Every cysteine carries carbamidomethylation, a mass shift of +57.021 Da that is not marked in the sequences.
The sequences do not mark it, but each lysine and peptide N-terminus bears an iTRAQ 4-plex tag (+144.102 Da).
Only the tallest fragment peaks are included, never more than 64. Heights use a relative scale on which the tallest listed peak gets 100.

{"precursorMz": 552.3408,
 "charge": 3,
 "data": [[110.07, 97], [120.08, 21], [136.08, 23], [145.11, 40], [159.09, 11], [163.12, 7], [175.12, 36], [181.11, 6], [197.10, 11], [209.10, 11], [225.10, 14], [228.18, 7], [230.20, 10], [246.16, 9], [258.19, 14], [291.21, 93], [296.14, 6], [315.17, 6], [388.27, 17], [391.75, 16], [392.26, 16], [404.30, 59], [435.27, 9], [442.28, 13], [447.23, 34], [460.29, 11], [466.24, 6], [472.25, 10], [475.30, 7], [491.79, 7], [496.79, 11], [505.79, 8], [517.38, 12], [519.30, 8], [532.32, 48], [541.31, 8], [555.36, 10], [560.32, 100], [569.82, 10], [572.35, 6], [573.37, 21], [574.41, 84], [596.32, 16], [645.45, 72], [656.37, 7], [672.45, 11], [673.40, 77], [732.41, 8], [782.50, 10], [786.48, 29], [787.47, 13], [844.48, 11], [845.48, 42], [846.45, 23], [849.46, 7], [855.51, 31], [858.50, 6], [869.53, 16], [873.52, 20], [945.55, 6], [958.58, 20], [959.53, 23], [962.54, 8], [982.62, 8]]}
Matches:
#1 TSNLLLSHAGILK, probability 0.99
Mods: only the fixed ones | Molecular formula: C69[13C]6H131N19[15N]2O20 | Mass error: -0.9 ppm | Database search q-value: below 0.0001 | Protein: Cyclin-dependent kinase 11B (Cdk11b, P24788) | Measured neutral mass: 1654.001 Da | Residues whose order the peaks leave open: S2-N3
Assignments: 560.32 = b(4); 110.07 = imm. H; 291.21 = y(1); 574.41 = y(4); 673.40 = b(5); 645.45 = y(5); 404.30 = y(2); 532.32 = a(4); 145.11 = intact tag; 447.23 = b(3); 855.51 = b(7)-H2O; 786.48 = b(6); 873.52 = b(7); 869.53 = y(7); 391.75 = y(6)++; 225.10 = int. SH; 517.38 = y(3); 496.79 = b(8)-H2O++; 197.10 = int. SH-CO; 209.10 = int. HA; 782.50 = y(6); 569.82 = b(10)++; 435.27 = y(7)++; 246.16 = b(1); 505.79 = b(8)++; 541.31 = b(9)++; 982.62 = y(8); 656.37 = b(5)-NH3; 315.17 = int. SNL; 181.11 = int. HA-CO; 296.14 = int. SHA

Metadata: Derived from Mus musculus. Recorded for this sample: material: sperm; itraq mix: Cmtm4 knockout and wild type. Proteins were proteolysed with trypsin. Data acquired on Q Exactive.